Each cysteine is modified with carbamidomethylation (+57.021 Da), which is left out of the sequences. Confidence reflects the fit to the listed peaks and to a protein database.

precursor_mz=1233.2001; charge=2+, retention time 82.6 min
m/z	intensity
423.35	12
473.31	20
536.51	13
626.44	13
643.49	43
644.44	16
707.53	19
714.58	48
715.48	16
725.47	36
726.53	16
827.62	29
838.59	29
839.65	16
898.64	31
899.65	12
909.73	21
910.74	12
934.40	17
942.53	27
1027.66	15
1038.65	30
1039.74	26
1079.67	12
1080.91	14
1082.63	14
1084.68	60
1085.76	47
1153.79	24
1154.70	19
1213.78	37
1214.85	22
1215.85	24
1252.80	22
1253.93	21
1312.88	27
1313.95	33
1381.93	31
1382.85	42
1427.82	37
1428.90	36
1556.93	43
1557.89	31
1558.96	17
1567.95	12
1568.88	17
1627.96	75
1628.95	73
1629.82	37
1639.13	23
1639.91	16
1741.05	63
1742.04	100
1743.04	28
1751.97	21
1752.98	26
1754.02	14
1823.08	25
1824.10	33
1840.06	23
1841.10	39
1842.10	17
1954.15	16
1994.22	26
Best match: SSKPLLVIAEDVEGEALAGLIVNK, probability 99%
Monoisotopic mass: 2464.3789 Da
Share of listed intensity explained: 67%
Protein match: Chaperonin GroEL (groEL, A0A9X5LSW1)
Protein's organism: Cutibacterium granulosum
Annotation:
y4 473.31
b6 626.44
y6 643.49
y6 13C 644.44
b7-H2O 707.53
y7 or y14++ 714.58
b7 725.47
b7 13C 726.53
y8 827.62
b8 838.59
b8 13C 839.65
y9 898.64
y9 13C 899.65
b9 909.73
b9 13C 910.74
y10 1027.66
b10 1038.65
y11 1084.68
y11 13C 1085.76
b11 1153.79
b11 13C 1154.70
y12 1213.78
y12 13C 1214.85
b12 1252.80
b12 13C 1253.93
y13 1312.88
b13 1381.93
y14 1427.82
y14 13C 1428.90
y15 1556.93
y15 13C 1557.89
b15 1567.95
y16 1627.96
y16 13C 1628.95
y17 1741.05
b17 1751.97
b17 13C 1752.98
b18 1823.08
b18 13C 1824.10
y18 1840.06

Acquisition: Species of origin: Cutibacterium granulosum DSM 20700. enzyme=trypsin. Setup: Orbitrap Fusion Lumos, CID. Fragments were measured at unit resolution, so match them within 0.5 m/z.